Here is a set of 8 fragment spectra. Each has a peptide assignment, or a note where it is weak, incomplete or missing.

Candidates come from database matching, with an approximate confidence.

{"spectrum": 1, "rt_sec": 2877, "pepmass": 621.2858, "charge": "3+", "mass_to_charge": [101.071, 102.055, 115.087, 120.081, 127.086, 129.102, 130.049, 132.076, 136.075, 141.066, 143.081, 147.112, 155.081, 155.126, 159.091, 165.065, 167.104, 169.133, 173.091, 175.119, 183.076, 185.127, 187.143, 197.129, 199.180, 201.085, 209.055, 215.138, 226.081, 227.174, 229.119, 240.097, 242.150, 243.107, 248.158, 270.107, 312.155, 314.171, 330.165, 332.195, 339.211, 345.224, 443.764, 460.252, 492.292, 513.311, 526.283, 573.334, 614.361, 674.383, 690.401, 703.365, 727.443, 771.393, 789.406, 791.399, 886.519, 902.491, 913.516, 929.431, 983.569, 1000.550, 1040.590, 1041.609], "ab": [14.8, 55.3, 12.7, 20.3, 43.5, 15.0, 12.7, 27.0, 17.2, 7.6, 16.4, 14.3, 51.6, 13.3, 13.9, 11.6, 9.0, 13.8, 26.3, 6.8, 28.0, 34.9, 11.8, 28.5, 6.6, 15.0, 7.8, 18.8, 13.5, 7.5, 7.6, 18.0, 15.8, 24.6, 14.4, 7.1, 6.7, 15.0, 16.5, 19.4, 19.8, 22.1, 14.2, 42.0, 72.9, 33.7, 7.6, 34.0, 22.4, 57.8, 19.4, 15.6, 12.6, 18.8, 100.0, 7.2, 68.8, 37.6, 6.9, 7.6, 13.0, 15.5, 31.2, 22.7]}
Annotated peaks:
- y1, 185.127
- y2, 332.195
- y3, 460.252
- y4, 573.334
- y5, 674.383
- y6, 789.406
- y7, 902.491
- b2, 243.107
- y6-H2O, 771.393
- b2-NH3, 226.081
- int. IDT-H2O, 312.155
- int. IDT, 330.165
- Q immonium, 101.071
- E immonium, 102.055
- F immonium, 120.081
Peptide call: NQGDEEGTEIDTLQFR[Label:13C(6)15N(4)] (prob. 99%)
PTMs: a heavy SILAC label on R16 | Molecular formula: C70[13C]6H118N18[15N]4O32 | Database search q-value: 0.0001 | Order not fixed by the main ion series: N1-Q2, G3-E9

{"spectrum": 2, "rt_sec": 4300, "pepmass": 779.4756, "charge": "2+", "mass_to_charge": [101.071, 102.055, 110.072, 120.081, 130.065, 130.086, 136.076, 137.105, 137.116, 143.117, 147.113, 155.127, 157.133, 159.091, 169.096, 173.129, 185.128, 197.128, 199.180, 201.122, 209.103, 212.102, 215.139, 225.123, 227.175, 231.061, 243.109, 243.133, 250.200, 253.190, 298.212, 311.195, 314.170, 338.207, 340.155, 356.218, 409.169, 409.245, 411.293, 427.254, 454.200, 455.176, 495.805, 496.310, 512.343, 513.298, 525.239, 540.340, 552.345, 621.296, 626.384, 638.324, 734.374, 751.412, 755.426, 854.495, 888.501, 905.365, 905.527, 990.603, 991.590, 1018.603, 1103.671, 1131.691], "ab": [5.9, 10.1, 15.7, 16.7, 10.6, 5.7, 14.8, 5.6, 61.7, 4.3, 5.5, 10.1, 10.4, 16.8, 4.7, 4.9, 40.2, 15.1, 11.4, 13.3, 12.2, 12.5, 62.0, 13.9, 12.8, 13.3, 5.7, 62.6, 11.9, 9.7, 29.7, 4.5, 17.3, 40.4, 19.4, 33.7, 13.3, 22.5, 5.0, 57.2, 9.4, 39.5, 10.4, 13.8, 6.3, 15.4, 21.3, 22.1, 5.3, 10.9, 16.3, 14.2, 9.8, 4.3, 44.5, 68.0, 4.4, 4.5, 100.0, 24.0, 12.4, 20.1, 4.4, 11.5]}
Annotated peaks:
- y1, 155.127
- y8, 905.527
- y9, 1018.603
- y10, 1131.691
- b2, 243.133
- b3, 356.218
- b4, 427.254
- b5, 540.340
- y1-H2O, 137.116
- y2-H2O, 250.200
- y8-NH3, 888.501
- b2-H2O, 225.123
- b3-H2O, 338.207
- b4-H2O, 409.245
- a1, 102.055
- a2, 215.139
- a5, 512.343
- int. ILA, 298.212
- int. ILAL, 411.293
- int. PNQN, 454.200
- int. PNQNA, 525.239
- int. PNQNAL, 638.324
- Q immonium, 101.071
Peptide call: EILALIPNQNALLK[Label:13C(6)15N(2)] (prob. 90%)
PTMs: a heavy SILAC label on K14 | Molecular formula: C65[13C]6H124N16[15N]2O20 | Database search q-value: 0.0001 | Order not fixed by the main ion series: E1-I2, P7-L13

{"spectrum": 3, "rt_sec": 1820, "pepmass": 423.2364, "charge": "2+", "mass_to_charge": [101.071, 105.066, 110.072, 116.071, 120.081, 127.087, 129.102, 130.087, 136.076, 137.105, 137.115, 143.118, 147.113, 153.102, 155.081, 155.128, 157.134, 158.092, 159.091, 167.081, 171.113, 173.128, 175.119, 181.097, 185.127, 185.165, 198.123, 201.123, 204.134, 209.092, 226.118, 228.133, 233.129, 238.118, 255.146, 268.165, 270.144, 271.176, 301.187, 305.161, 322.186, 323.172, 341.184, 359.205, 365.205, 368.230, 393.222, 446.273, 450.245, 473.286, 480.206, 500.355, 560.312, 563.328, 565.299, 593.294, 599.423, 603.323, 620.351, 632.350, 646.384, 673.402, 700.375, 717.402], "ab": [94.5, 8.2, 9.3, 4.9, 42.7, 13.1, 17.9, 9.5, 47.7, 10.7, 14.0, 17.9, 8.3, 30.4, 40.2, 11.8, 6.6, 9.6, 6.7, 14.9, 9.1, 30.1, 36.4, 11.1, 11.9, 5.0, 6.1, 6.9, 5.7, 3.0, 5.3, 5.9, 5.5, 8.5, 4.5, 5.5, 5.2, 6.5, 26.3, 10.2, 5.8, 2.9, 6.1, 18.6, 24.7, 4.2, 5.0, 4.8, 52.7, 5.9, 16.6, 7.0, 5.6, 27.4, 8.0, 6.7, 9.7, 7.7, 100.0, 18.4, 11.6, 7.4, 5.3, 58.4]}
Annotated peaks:
- y1, 175.119
- y2, 322.186
- y3, 393.222
- y4, 450.245
- y5, 563.328
- y6, 620.351
- y7, 717.402
- y7²⁺, 359.205
- b2, 226.118
- y1-NH3, 158.092
- y2-NH3, 305.161
- y6-NH3, 603.323
- y7-NH3, 700.375
- a1, 101.071
- a2, 198.123
- a3, 255.146
- int. PG-CO, 127.087
- int. GL-CO, 143.118
- int. PG, 155.081
- int. GL, 171.113
- int. GLG, 228.133
- int. PGL, 268.165
- F immonium, 120.081
Peptide call: [Carbamidomethyl]-APGLGAFR (prob. 85%)
PTMs: carbamidomethylation on the N-terminus | Molecular formula: C38H60N12O10 | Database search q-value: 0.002 | Order not fixed by the main ion series: none

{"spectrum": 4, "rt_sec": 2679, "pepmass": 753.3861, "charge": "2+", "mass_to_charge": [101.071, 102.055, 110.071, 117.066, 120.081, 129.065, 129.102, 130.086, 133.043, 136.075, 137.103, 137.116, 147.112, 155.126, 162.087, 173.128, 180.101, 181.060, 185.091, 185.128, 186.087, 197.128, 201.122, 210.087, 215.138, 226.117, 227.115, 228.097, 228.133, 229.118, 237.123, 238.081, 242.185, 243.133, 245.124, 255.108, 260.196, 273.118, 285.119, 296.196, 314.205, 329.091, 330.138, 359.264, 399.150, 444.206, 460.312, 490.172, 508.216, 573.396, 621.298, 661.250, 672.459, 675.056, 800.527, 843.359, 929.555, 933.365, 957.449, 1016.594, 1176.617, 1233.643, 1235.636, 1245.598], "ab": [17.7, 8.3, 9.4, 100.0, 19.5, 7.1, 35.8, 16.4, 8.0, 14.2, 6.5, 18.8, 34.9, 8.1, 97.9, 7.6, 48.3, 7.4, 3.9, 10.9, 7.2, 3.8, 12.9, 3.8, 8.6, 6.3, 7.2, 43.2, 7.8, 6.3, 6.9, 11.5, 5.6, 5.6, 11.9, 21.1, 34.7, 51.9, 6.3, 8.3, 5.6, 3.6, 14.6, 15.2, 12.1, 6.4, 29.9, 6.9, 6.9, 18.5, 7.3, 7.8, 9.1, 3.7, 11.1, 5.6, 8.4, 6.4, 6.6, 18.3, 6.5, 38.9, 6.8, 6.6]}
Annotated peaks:
- y1, 147.112
- y2, 260.196
- y3, 359.264
- y4, 460.312
- y5, 573.396
- y6, 672.459
- y7, 800.527
- y8, 929.555
- y9, 1016.594
- y10, 1176.617
- y11, 1233.643
- b2, 273.118
- b3, 330.138
- b4, 490.172
- b8, 933.365
- y1-H2O, 129.102
- y1-NH3, 130.086
- y2-H2O, 242.185
- b2-H2O, 255.108
- a1, 117.066
- a2, 245.124
- int. TV-CO, 173.128
- int. QG, 186.087
- int. LT-H2O, 197.128
- int. TV, 201.122
- int. LT, 215.138
- int. QV, 228.133
- int. VLT-H2O, 296.196
- int. VLT, 314.205
- int. SEQV, 444.206
- Q immonium, 101.071
- E immonium, 102.055
- C(cam) immonium, 133.043
Peptide call: [Carbamidomethyl]-SQGC[Carbamidomethyl]SEQVLTVLK (prob. 70%)

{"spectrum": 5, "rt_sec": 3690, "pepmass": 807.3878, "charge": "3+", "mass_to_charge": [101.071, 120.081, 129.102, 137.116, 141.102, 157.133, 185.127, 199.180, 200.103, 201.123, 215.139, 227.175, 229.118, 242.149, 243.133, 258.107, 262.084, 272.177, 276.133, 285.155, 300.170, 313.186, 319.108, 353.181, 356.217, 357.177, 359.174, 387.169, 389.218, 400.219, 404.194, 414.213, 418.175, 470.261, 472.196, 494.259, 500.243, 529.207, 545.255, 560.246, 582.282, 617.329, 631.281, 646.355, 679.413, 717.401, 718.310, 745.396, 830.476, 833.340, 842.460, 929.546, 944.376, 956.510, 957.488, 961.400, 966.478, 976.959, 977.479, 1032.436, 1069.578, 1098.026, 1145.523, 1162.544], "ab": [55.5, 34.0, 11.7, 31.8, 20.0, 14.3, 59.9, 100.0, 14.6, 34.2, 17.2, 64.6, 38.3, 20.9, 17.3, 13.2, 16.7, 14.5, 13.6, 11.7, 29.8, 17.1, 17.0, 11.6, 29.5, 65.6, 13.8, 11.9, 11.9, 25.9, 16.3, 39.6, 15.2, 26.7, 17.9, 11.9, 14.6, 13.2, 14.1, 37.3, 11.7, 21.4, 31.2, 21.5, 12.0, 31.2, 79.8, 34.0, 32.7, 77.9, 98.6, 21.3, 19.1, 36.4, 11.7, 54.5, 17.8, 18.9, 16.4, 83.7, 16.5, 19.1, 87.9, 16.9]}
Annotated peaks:
- y1, 185.127
- y2, 313.186
- y3, 400.219
- y4, 560.246
- y5, 631.281
- y6, 718.310
- y7, 833.340
- y8, 961.400
- y9, 1032.436
- y10, 1145.523
- b2, 229.118
- b3, 357.177
- b4, 470.261
- b5, 617.329
- b6, 745.396
- b10, 1162.544
- y8-NH3, 944.376
- y8-H2O²⁺, 472.196
- a2, 201.123
- int. IL-CO, 199.180
- int. AQ, 200.103
- int. IL, 227.175
- int. QL, 242.149
- int. EQ, 258.107
- int. M[Oxidation]N, 262.084
- int. FQ, 276.133
- int. NGI, 285.155
- int. M[Oxidation]NG, 319.108
- int. QLF, 389.218
- int. VM[Oxidation]NG, 418.175
- Q immonium, 101.071
- F immonium, 120.081
Peptide call: VEQLFQVM[Oxidation]NGILAQDSAC[Carbamidomethyl]SQR[Label:13C(6)15N(4)] (prob. 99%)
PTMs: oxidation on M8, carbamidomethylation on C18 and a heavy SILAC label on R21 | Molecular formula: C94[13C]6H164N26[15N]4O35S2 | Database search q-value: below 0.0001 | Order not fixed by the main ion series: V1-E2, V7-G10

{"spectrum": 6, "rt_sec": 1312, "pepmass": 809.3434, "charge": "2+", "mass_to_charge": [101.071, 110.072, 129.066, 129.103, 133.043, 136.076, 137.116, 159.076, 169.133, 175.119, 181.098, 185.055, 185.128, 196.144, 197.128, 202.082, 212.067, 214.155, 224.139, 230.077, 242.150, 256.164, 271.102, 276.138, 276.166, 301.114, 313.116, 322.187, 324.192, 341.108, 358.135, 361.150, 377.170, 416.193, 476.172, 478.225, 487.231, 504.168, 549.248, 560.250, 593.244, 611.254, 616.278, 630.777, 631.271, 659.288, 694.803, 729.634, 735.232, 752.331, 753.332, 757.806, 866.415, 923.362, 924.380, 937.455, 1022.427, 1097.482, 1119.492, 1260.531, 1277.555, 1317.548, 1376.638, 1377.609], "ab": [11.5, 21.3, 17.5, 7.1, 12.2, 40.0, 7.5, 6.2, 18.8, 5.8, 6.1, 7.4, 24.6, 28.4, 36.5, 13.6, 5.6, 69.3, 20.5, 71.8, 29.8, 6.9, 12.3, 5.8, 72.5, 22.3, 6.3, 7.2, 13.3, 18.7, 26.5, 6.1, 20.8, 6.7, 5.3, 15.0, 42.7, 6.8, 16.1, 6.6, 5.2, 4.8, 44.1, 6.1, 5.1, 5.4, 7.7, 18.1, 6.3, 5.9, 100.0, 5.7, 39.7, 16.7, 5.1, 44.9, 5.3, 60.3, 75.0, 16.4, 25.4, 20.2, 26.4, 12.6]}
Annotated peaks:
- y1, 185.128
- y2, 256.164
- y3, 416.193
- y4, 487.231
- y5, 616.278
- y6, 753.332
- y7, 866.415
- y8, 937.455
- y9, 1097.482
- y9²⁺, 549.248
- y10²⁺, 630.777
- y11²⁺, 659.288
- y12²⁺, 694.803
- b2, 230.077
- b3, 301.114
- b4, 358.135
- b2-H2O, 212.067
- b4-NH3, 341.108
- b5-NH3, 504.168
- b7-NH3, 735.232
- a2, 202.082
- int. AG-CO, 101.071
- int. AG, 129.066
- int. ALH, 322.187
- H immonium, 110.072
- C(cam) immonium, 133.043
- Y immonium, 136.076
Peptide call: DNAGYC[Carbamidomethyl]ALHEAC[Carbamidomethyl]AR[Label:13C(6)15N(4)] (prob. 99%)
PTMs: carbamidomethylation on C6, carbamidomethylation on C12 and a heavy SILAC label on R14 | Molecular formula: C58[13C]6H98N18[15N]4O23S2 | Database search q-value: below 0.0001 | Order not fixed by the main ion series: D1-N2

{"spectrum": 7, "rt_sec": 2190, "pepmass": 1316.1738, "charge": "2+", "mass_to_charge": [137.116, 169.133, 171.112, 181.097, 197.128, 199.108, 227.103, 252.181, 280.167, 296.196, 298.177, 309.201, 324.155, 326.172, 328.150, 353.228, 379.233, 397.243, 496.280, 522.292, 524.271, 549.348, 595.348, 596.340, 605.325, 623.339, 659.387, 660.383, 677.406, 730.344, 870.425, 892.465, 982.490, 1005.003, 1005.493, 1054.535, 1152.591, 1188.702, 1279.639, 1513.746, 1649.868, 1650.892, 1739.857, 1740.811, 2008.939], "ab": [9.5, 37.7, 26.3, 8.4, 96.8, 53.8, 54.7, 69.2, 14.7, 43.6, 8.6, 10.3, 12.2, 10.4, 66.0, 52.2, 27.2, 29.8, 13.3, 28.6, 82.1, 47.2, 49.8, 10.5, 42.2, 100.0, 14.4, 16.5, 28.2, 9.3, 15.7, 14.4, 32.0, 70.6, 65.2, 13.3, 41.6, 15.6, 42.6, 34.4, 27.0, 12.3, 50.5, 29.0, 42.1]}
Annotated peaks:
- y2, 252.181
- y3, 353.228
- y5, 549.348
- y6, 677.406
- y12, 1279.639
- y14, 1513.746
- y16, 1739.857
- y16²⁺, 870.425
- y19²⁺, 1005.003
- y20²⁺, 1054.535
- y22²⁺, 1152.591
- b2, 199.108
- b3, 328.150
- b5, 524.271
- b6, 623.339
- b9, 892.465
- y1-H2O, 137.116
- y6-H2O, 659.387
- y6-NH3, 660.383
- b2-H2O, 181.097
- b6-H2O, 605.325
- a2, 171.112
- int. PV-CO, 169.133
- int. PV, 197.128
- int. PE, 227.103
- int. VPT-H2O, 280.167
- int. PVV, 296.196
- int. VPT, 298.177
- int. PEP, 324.155
- int. EPV, 326.172
- int. VVPT, 397.243
- int. PEPVV, 522.292
Peptide call: TPEPVVPTAPEPHPTTSTDQPVTPK[Label:13C(6)15N(2)] (prob. 90%)
PTMs: a heavy SILAC label on K25 | Molecular formula: C110[13C]6H183N27[15N]2O40 | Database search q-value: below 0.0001 | Order not fixed by the main ion series: T1-P2, P4-V5, P7-A9, P10-E11, P12-H13, P14-D19, P21-V22, P24-K25

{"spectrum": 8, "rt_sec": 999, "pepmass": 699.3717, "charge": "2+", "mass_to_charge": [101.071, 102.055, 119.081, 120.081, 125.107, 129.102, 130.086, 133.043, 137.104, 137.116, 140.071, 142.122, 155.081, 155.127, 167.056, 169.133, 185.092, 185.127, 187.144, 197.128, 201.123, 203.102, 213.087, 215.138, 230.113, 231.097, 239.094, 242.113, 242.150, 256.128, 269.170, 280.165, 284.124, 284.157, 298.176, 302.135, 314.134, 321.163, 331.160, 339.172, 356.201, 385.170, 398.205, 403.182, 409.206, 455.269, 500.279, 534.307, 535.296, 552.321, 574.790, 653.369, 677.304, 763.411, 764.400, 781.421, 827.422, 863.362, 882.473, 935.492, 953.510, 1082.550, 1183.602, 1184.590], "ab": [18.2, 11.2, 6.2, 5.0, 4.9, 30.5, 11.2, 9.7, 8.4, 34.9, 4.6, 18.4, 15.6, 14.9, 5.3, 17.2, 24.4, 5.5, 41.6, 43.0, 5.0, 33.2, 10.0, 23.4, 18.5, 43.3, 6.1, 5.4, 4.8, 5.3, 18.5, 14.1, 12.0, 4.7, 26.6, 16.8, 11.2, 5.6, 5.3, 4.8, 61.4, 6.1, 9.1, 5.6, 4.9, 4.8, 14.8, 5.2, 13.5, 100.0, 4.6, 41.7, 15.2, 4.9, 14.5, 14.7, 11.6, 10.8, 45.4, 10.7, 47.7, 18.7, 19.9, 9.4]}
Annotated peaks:
- y1, 155.127
- y2, 269.170
- y3, 356.201
- y4, 455.269
- y5, 552.321
- y6, 653.369
- y7, 781.421
- y8, 882.473
- y9, 953.510
- y10, 1082.550
- y11, 1183.602
- b2, 215.138
- y1-H2O, 137.116
- y3-NH3, 339.172
- y5-H2O, 534.307
- y5-NH3, 535.296
- y7-H2O, 763.411
- y7-NH3, 764.400
- y9-H2O, 935.492
- b2-H2O, 197.128
- b3-H2O, 298.176
- a2, 187.144
- int. TT-H2O, 185.092
- int. TT, 203.102
- int. TE-H2O, 213.087
- int. TQ, 230.113
- int. TE, 231.097
- int. TEA-H2O, 284.124
- int. PVS, 284.157
- int. TEA, 302.135
- int. TQT, 331.160
- int. PVSN, 398.205
- int. TTEA, 403.182
- Q immonium, 101.071
- E immonium, 102.055
Peptide call: LTTEATQTPVSNK[Label:13C(6)15N(2)] (prob. 99%)
PTMs: a heavy SILAC label on K13 | Molecular formula: C52[13C]6H100N14[15N]2O23 | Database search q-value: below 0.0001 | Order not fixed by the main ion series: L1-T2

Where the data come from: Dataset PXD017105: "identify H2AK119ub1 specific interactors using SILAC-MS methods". The biological source of the sample is Homo sapiens. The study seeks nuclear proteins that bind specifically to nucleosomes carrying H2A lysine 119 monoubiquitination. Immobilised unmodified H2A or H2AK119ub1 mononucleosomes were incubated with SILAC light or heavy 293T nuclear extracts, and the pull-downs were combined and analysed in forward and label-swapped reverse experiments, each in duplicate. The sample: strain: HEK293T; material: nuclear extract pull-down; extract: mononucleosome pull-down, in-gel digest; bait: H2AK119ub1 mononucleosome and unmodified H2A mononucleosome mixed. Proteolysis was carried out with trypsin. Precursors were fragmented using HCD; instrument: Q Exactive.